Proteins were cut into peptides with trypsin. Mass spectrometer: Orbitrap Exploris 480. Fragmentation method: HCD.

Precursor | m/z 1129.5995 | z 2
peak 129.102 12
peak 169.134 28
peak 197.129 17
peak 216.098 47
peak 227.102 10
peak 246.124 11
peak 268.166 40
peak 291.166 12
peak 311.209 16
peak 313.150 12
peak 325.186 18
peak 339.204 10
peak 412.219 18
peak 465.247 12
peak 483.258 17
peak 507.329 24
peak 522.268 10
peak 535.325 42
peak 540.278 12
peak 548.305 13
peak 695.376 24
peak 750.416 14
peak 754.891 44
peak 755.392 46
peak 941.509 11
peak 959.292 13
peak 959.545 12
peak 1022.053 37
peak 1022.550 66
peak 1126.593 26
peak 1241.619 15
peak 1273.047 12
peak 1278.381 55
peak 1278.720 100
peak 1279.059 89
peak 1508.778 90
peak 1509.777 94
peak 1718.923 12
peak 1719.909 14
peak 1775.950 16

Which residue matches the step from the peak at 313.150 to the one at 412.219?
The separation is 99.069, consistent with valine (V) at residue mass 99.068.

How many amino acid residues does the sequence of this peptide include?
Length: 23 residues.

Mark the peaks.
1509.777 is y15 13C, 1508.778 is y15, 1022.550 is y21²⁺ 13C, 216.098 is b2, 755.392 is y15²⁺ 13C, 754.891 is y15²⁺, 535.325 is int(PVAGPI), 268.166 is int(PVA), 1022.053 is y21²⁺, 1126.593 is y11, 695.376 is y7, 412.219 is b4, 325.186 is int(QPV), 483.258 is b5, 1775.950 is y18, 1241.619 is y12, 750.416 is b8, 548.305 is y6, 1718.923 is y17, 540.278 is b6, 465.247 is b5-H2O, 291.166 is y3, 129.102 is y1-H2O, 313.150 is b3, 941.509 is y9, 522.268 is b6-H2O, 339.204 is int(AGPI)

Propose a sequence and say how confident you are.
SQPVAGPIPGLDGQFVFSGLGSK
Estimated confidence: near certain

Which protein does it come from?
FAD dependent oxidoreductase (Amuc_0786, B2UQ85), residues 291 to 313.

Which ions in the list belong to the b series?
b2, b3, b4, b5, b6 and b8.

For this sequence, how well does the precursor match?
That is an error of +4.5 ppm, since the calculated m/z is 1129.5944.

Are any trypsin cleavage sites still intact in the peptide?
No missed cleavages.